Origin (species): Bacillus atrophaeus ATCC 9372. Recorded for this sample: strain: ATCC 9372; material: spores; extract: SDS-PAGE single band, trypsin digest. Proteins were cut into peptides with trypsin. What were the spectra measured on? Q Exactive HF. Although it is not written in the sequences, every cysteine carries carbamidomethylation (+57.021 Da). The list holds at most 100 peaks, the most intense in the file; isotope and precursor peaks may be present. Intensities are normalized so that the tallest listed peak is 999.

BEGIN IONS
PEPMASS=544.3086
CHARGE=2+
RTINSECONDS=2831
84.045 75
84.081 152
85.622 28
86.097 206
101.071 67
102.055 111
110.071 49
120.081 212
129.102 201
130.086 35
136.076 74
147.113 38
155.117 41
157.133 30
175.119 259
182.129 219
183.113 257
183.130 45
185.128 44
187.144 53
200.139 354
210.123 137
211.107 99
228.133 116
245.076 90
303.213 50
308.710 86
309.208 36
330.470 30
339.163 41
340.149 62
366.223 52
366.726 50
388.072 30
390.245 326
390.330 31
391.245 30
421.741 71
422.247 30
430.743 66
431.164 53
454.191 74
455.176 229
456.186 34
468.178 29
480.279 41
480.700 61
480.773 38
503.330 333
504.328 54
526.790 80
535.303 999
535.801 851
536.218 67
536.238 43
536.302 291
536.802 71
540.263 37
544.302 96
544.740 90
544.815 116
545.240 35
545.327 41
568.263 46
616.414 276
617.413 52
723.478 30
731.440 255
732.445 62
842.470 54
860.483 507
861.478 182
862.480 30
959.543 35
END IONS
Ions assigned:
175.119 y1
303.213 y2
390.245 y3
503.330 y4
616.414 y5
308.710 y5++
731.440 y6
366.223 y6++
860.483 y7
430.743 y7++
959.543 y8
480.279 y8++
228.133 b2
842.470 y7-H2O
421.741 y7-H2O++
210.123 b2-H2O
211.107 b2-NH3
339.163 b3-H2O
340.149 b3-NH3
454.191 b4-H2O
455.176 b4-NH3
568.263 b5-NH3
101.071 a1
200.139 a2
535.303 parent-H2O++
245.076 internal-ED
84.045 imm(E-H2O)
84.081 imm(K-NH3)
86.097 imm(L/I)
102.055 imm(E)
309.208 y5++ iso1
391.245 y3 iso1
535.801 parent-H2O++ iso1
536.302 parent-H2O++ iso2
536.802 parent-H2O++ iso3
617.413 y5 iso1
732.445 y6 iso1
Potential peptides:
  QVEDLLSKR (99%)
PTMs: none | Elemental formula: C46H82N14O16 | Calculated monoisotopic mass: 1086.6033 Da | Backbone bonds with an ion: 8 of 8 | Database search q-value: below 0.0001 | Species: Bacillus atrophaeus | Measured neutral mass: 1086.603 Da | Order not shown by the fragments: none